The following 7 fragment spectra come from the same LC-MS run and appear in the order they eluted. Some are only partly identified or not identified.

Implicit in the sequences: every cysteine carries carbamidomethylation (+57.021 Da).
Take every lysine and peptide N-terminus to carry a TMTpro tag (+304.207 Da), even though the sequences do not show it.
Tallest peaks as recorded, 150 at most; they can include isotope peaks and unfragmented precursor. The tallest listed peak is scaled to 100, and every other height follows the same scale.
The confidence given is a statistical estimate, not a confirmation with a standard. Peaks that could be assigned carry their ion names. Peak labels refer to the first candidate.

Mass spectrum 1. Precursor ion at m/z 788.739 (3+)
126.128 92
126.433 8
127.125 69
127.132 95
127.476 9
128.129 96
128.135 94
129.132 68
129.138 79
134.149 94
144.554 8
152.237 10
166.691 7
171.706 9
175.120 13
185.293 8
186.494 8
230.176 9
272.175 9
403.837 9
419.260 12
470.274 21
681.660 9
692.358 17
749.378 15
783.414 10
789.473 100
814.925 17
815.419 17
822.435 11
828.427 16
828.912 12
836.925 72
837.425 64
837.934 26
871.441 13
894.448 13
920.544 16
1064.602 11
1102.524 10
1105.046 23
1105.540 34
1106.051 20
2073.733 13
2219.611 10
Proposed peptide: unknown

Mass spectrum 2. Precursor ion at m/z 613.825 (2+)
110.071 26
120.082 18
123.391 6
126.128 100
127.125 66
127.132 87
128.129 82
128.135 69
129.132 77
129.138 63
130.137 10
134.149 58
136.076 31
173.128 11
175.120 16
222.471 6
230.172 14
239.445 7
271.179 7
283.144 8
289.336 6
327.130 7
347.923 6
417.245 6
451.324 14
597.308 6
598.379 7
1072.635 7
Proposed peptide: unidentified

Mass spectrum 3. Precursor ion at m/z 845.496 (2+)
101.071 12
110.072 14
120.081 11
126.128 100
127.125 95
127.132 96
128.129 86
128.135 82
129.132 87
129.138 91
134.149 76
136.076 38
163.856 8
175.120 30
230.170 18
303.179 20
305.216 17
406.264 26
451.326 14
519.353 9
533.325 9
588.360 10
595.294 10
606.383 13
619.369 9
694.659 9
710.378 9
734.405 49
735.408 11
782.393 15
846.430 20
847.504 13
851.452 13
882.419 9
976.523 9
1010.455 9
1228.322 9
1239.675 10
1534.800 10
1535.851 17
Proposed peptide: none found

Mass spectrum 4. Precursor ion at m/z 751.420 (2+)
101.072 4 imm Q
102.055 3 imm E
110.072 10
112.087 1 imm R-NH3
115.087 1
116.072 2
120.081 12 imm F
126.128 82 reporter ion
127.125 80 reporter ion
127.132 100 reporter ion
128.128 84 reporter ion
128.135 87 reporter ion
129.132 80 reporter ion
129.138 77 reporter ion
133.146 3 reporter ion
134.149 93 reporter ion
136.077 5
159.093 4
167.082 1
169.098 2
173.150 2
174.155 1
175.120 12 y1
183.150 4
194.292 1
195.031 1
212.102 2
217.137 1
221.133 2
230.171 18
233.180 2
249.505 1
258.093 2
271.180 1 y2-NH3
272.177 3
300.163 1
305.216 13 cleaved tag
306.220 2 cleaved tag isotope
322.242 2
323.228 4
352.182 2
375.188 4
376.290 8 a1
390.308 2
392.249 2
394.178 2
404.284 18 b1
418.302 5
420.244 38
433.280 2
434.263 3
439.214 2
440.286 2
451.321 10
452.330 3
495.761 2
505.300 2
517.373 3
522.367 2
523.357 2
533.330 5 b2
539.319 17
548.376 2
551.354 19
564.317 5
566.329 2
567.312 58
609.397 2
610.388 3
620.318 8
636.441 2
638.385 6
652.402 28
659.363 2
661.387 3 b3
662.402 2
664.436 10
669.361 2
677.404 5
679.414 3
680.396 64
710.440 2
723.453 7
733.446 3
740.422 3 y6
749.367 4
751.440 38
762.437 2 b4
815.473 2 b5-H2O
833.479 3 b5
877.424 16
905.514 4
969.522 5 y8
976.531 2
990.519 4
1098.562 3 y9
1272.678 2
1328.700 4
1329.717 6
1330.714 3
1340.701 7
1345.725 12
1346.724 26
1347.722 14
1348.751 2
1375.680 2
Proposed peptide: VEQTAFSFLR
Confidence in the match: 60%

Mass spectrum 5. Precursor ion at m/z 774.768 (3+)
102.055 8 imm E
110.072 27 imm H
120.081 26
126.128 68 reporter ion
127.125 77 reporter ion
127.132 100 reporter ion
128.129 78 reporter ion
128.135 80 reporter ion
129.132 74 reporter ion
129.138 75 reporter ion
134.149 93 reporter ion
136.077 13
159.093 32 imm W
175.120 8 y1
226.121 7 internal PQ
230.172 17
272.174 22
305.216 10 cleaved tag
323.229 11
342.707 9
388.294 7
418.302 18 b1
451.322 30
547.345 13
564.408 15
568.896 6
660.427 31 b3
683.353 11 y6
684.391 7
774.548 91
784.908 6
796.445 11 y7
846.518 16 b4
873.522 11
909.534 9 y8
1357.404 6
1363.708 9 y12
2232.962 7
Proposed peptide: LIEWLPQNDLLGHSNIR
Confidence in the match: 90%
PTMs: only the fixed ones; Cleavages seen: 8 of 16; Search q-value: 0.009; From protein: 2-hydroxyacylsphingosine 1-beta-galactosyltransferase (Ugt8, Q64676)

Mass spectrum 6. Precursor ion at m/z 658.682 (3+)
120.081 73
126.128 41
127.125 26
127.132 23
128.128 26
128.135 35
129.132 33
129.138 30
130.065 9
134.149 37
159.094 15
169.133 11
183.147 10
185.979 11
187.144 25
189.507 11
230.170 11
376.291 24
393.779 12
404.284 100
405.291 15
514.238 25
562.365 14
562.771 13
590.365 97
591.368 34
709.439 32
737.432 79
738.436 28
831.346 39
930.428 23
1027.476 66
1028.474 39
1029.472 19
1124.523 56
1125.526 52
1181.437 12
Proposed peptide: not identified

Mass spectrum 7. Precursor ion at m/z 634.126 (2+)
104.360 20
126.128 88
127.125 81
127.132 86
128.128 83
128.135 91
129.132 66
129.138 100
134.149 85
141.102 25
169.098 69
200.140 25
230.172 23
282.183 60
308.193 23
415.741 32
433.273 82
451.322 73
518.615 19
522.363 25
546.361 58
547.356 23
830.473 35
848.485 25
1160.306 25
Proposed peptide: no peptide assigned

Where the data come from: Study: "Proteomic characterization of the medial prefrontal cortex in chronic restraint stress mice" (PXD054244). The biological source of the sample is Mus musculus. Proteolysis: trypsin. These spectra were measured on Orbitrap Fusion Lumos.